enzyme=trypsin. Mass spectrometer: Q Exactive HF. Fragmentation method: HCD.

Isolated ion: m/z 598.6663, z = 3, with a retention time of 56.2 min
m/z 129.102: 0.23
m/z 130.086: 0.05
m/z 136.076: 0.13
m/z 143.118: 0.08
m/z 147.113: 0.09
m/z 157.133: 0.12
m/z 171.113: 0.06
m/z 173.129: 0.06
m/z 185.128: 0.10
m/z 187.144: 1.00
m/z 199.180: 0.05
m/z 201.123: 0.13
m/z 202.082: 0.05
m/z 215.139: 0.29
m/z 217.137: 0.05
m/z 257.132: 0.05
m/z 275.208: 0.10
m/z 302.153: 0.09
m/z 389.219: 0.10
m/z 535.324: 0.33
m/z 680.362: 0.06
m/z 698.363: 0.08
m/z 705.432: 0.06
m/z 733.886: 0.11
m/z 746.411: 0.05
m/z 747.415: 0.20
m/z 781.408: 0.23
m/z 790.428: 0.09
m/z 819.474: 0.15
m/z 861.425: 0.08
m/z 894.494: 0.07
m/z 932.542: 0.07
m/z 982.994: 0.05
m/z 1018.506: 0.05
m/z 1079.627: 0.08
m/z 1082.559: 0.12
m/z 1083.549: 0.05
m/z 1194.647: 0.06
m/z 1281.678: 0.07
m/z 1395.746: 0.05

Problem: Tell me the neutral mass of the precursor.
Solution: From (m/z − 1.00728) × 3 we get 1792.977 Da.

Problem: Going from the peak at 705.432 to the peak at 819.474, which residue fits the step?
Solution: A difference of 114.042 is observed; it matches asparagine (N), residue mass 114.043.

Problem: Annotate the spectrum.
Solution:
- y1, 147.113
- y2, 275.208
- y4, 535.324
- y6, 705.432
- y7, 819.474
- y9, 1079.627
- y10, 1194.647
- y11, 1281.678
- y12++, 698.363
- y13++, 733.886
- y14++, 790.428
- b2, 215.139
- y1-H2O, 129.102
- y1-NH3, 130.086
- a2, 187.144
- int(GL-CO), 143.118
- int(IA-CO), 157.133
- int(GL), 171.113
- int(IA), 185.128
- int(NS), 202.082
- int(PYK), 389.219
- imm. Y, 136.076

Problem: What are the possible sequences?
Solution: TIIANSDFLNGLPYKK - near certain, 99%

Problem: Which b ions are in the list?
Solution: b2.

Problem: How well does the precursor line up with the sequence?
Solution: The theoretical value, m/z 598.6647, yields a relative error of +2.6 ppm.